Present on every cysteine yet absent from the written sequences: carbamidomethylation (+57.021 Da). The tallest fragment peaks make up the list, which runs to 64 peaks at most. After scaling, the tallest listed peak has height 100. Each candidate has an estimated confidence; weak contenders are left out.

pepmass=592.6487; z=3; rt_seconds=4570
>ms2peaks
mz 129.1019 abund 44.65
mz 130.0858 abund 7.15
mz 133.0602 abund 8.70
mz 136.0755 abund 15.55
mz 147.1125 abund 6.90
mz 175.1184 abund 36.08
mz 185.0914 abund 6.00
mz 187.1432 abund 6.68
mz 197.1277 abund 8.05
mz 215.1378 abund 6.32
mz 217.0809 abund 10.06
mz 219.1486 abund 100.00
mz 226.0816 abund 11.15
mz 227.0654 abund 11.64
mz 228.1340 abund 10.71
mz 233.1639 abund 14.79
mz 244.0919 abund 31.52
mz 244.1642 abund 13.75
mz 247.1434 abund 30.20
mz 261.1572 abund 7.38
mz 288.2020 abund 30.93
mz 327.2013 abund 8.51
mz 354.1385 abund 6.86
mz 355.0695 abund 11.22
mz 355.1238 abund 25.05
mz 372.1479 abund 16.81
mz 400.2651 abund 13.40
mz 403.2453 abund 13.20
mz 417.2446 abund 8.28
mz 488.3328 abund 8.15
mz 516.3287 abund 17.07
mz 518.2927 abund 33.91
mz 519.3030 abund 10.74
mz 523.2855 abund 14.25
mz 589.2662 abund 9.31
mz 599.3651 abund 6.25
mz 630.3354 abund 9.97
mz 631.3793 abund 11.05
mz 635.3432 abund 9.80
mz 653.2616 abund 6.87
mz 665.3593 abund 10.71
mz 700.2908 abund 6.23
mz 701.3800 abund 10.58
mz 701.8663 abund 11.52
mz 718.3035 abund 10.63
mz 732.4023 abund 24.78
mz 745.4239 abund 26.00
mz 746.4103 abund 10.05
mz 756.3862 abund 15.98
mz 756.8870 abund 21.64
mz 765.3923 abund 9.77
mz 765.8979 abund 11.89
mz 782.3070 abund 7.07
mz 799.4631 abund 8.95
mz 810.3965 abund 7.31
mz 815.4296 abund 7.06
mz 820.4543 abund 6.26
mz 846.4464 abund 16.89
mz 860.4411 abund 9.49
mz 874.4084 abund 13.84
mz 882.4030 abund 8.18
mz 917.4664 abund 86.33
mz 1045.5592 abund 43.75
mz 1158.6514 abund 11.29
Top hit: FVQDQLKGDNITELR
Match probability: 99%
PTMs: none
Residues the ladder does not order: F1-V2, Q3-Q5
Labelled peaks: 175.12 (y1), 288.20 (y2), 417.24 (y3), 518.29 (y4), 631.38 (y5), 745.42 (y6), 860.44 (y7), 917.47 (y8), 1045.56 (y9), 523.29 (y9++), 1158.65 (y10), 765.39 (y13++), 247.14 (b2), 635.34 (y11-NH3++), 756.39 (y13-H2O++), 756.89 (y13-NH3++), 219.15 (a2), 187.14 (int(IT-CO)), 197.13 (int(IT-H2O)), 215.14 (int(IT)), 228.13 (int(VQ)), 244.09 (int(QD)), 372.15 (int(QDQ)), 765.90 (y13++ isotope)

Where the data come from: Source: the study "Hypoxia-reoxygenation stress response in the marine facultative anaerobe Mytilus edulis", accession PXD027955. Source species: Mytilus edulis. Conditions of this sample: material: digestive gland mitochondria; extract: phosphoprotein enrichment; treatment: hypoxia-reoxygenation (10 min anoxia, 15 min reoxygenation). Protease: trypsin. Spectrometer: Q Exactive.